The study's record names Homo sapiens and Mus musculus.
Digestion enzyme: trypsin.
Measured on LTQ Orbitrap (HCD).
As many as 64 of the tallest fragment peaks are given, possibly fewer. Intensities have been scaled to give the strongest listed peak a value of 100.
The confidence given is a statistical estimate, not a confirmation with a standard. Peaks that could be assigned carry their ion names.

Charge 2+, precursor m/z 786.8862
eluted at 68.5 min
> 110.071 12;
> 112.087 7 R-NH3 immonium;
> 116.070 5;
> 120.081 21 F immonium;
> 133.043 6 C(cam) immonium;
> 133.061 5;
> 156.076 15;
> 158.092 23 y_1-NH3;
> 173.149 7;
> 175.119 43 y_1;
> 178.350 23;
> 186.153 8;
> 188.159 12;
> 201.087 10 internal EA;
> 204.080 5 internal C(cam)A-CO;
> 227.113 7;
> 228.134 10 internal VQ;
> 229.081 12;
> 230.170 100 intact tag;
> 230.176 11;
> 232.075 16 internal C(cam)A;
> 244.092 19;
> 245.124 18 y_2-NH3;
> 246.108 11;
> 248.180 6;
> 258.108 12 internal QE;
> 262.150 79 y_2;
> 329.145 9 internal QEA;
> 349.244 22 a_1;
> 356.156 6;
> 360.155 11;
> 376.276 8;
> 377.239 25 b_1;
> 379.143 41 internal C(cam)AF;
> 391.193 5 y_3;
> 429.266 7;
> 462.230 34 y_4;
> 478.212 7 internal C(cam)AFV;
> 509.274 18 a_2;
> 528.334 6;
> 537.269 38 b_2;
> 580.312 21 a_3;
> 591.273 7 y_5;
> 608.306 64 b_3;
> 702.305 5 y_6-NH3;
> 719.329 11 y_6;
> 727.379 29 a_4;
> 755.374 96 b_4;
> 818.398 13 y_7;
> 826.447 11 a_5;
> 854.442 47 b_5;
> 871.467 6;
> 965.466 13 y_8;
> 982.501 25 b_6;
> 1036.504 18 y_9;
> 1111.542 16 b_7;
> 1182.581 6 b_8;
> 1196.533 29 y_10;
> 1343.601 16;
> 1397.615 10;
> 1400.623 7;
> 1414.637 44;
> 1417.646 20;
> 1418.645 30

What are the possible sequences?
(tmt)-FC(cam)AFVQEAESR
How sure: very strong, 99%

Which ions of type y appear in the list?
y1, y2, y3, y4, y5, y6, y7, y8, y9 and y10.

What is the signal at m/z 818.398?
The ion observed at m/z 818.398 is y_7. It represents the last 7 residues (VQEAESR), charge 1+.

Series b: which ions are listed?
b1, b2, b3, b4, b5, b6, b7 and b8.